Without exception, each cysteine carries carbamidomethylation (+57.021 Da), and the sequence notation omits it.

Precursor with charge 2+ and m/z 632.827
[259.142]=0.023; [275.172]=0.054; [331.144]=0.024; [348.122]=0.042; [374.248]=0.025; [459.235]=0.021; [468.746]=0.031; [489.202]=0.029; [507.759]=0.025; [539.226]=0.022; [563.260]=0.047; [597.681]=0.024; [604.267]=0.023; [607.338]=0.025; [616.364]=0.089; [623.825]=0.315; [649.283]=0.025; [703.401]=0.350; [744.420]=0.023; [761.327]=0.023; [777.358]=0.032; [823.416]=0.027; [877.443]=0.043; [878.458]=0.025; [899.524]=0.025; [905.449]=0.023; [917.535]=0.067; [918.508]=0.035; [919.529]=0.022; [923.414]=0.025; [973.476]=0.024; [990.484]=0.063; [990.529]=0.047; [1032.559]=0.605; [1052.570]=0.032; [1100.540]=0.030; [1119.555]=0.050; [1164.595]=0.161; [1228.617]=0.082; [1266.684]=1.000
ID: TMDK[hydroxyisobutyryl]SELVQK - 0.90
Bond coverage: 5 of 9; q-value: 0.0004; Protein match: 14-3-3 protein beta/alpha (Ywhab, Q9CQV8); Protein positions: 2-11; Species: Mus musculus; Residues the ladder does not order: T1-M2, E6-V8, Q9-K10
Labelled peaks: 275.17 y2; 348.12 b3; 616.36 y5; 623.83 p-18^2; 649.28 b5; 703.40 y6; 899.52 y7-18; 917.54 y7; 990.48 b8; 1032.56 y8; 1100.54 b9-18

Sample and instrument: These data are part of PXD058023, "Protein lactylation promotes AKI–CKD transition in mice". The sample derives from Mus musculus. Sample conditions: material: kidney. Cleaved with trypsin. The instrument in this experiment was timsTOF Pro. The peak lists were processed by MaxQuant, which moves fragments of known charge to their 1+ m/z.